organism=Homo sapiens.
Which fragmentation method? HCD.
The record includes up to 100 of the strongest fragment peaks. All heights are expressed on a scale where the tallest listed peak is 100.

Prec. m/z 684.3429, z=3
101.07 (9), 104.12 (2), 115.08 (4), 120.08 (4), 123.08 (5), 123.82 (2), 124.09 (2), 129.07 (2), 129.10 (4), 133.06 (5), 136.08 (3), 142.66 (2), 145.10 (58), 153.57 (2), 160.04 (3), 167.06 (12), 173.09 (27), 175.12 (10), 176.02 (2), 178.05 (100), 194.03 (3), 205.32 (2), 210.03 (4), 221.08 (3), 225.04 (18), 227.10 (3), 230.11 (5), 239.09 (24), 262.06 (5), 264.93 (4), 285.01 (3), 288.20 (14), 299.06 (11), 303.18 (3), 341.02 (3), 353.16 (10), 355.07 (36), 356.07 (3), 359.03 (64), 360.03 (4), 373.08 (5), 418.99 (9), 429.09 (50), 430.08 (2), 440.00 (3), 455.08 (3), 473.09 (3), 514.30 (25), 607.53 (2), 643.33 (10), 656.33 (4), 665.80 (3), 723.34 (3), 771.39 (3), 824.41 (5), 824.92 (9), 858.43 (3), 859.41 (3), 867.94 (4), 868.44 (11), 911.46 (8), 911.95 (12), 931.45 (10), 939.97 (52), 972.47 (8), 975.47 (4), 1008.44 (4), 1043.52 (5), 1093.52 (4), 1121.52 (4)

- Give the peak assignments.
  101.07 = immonium Q; 120.08 = immonium F; 145.10 = a2; 173.09 = b2; 175.12 = y1; 230.11 = b3; 288.20 = y2; 514.30 = y4; 643.33 = y11-H2O^2; 771.39 = y6; 824.41 = y14^2; 824.92 = y14^2 isotope; 858.43 = y7; 859.41 = y15-NH3^2; 867.94 = y15^2; 911.46 = y16^2; 931.45 = y17-NH3^2; 939.97 = y17^2; 972.47 = y8; 975.47 = y18^2; 1043.52 = y9

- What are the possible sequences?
  TAGSSSTRFIANSQEPEIR (0.99)

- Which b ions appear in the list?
  b2 and b3.

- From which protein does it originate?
  Protein MENT (MENT, Q9BUN1), residues 131 to 149.